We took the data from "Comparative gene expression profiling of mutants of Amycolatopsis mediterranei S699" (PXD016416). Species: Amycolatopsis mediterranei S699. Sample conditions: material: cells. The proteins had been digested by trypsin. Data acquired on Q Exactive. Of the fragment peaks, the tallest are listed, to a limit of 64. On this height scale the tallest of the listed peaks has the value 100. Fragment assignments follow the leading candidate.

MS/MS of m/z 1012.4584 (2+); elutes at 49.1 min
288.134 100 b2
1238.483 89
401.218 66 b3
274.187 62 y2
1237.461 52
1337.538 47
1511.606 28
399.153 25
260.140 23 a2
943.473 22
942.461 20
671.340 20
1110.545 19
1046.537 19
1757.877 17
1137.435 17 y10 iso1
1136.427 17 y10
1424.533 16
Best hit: TWLLSSVTGSDDEDEDVR
Estimated probability: 90%
Mods: none
Error: +0.2 ppm
Matched intensity: 43%
Source protein: DUF2185 domain-containing protein (RAM_47110, A0A9R0P7X9)
Protein positions: 93-110
Species: Amycolatopsis mediterranei
Precursor neutral mass: 2022.902 Da